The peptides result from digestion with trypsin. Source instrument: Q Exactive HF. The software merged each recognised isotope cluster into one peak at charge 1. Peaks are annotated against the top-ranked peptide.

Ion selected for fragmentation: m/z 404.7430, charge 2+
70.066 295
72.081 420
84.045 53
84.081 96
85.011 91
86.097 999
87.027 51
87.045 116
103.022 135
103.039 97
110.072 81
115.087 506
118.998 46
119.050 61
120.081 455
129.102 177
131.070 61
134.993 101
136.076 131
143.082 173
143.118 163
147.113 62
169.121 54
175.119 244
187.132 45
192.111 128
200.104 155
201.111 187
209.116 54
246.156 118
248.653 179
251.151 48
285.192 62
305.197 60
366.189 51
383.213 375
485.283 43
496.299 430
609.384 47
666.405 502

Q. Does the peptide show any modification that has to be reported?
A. Yes, it is modified: carbamylation on the N-terminus.

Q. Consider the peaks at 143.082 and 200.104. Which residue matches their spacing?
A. The peaks are 57.022 apart, matching glycine (G) with residue mass 57.021.

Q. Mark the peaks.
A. Imm-V = 72.08; Imm-L/I = 86.10; Imm-H = 110.07; a1 = 115.09; b1 = 143.08; y1 = 175.12; b2 = 200.10; y2 = 246.16; y4^2+ = 248.65; internal IH = 251.15; a3 = 285.19; y5^2+ = 305.20; y3-NH3 = 366.19; y3 = 383.21; y4 = 496.30; y5 = 609.38; y6 = 666.41

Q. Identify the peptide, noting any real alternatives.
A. (+43.01)-VGIIHAR
Confidence: good
Lower-ranked matches: none close

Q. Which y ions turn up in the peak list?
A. y1, y2, y3, y4, y5 and y6.

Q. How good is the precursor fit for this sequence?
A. The theoretical value, m/z 404.7430, yields a relative error of -0.1 ppm.

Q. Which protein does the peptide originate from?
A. 6,7-dimethyl-8-ribityllumazine synthase (RIB4, P50861, Saccharomyces cerevisiae), residues 20 to 26.